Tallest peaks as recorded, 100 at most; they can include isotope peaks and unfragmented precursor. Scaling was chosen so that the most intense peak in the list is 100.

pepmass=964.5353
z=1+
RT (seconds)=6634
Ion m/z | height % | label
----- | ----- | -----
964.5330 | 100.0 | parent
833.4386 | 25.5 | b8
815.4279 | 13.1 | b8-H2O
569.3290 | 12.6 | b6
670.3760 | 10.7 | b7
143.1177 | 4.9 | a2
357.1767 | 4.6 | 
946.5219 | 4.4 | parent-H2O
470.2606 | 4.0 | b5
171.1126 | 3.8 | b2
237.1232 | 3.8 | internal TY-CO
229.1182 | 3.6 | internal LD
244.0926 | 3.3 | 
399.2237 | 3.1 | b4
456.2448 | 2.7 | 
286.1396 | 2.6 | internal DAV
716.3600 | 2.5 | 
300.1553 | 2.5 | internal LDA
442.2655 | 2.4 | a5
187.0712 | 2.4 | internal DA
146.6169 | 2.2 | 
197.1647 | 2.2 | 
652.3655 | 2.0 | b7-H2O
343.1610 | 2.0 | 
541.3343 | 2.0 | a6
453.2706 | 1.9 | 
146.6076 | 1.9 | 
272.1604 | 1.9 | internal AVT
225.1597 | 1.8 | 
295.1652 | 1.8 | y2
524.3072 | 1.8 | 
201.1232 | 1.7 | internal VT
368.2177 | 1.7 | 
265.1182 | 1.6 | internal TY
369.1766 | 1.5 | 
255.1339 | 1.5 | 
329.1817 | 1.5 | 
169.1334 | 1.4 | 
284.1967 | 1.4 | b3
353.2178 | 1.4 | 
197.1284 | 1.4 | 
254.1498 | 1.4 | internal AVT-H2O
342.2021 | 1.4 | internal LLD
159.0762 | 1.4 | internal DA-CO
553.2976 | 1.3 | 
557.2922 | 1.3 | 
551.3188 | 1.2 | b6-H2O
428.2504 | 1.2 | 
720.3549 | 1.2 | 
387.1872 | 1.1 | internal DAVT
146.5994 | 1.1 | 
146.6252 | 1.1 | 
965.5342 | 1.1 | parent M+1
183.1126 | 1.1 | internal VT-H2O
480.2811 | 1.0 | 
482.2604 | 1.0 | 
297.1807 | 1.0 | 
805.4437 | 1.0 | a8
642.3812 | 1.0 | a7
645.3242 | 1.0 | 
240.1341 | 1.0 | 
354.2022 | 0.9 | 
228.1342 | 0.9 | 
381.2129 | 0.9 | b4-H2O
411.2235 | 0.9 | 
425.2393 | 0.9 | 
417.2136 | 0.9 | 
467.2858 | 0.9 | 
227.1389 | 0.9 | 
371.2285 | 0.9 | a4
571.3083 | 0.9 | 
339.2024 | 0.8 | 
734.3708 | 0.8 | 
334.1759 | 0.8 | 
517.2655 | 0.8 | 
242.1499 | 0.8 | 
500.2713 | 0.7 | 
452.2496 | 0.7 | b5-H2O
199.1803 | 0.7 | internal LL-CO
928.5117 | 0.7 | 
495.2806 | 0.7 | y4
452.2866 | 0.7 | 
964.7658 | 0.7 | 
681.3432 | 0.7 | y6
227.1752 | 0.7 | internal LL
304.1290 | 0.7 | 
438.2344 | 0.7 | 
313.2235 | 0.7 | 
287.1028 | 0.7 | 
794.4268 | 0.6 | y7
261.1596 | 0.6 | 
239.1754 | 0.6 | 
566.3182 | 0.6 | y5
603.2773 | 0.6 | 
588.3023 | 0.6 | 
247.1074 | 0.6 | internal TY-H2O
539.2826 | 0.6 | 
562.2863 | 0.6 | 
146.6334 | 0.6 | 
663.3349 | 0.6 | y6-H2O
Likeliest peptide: GLLDAVTYL, 0.99
Formula: C45H73N9O14; Share of listed intensity explained: 77%; Observed mass: 963.528 Da; Order taken from the database: G1-L2

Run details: Origin (species): Homo sapiens. Experimental condition: run type: fraction series; strain: SK-N-MC expressing HLA-A*02:01; material: cells; health: Ewing sarcoma; treatment: interferon gamma; dose: 100 IU/mL; time: 24 h; extract: HLA class I peptides (bb7.2 immunoprecipitation); fraction: 7. No digest: the peptides were measured without adding a protease. MS/MS on Orbitrap Fusion, fragmentation by HCD.